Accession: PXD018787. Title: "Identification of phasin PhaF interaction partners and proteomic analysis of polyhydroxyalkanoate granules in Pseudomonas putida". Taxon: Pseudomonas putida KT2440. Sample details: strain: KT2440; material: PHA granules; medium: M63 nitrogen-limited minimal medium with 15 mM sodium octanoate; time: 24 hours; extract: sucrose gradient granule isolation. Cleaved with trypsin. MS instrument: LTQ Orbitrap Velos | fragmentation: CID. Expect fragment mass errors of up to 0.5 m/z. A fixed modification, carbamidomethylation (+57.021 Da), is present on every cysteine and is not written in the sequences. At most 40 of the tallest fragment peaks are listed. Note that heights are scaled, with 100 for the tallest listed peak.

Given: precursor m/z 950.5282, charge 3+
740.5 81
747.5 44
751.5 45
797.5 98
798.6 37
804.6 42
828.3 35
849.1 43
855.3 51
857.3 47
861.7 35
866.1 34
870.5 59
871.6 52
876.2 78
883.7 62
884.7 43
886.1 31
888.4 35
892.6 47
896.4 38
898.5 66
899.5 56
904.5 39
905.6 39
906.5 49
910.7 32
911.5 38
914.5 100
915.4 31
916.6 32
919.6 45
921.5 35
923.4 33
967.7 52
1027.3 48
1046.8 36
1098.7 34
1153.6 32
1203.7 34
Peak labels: y7 = 740.5; y8 +G = 797.5; y9 +T = 898.5; y11 +TV = 1098.7; b10 = 910.7; b21^2+ = 1027.3; y8 isotope = 798.6
Top candidate: IILAAGNISGVASVEDQITVTGPVVQAAR
Reliability: toss-up, 60%
Close rivals: nothing close
Precursor neutral mass: 2848.563 Da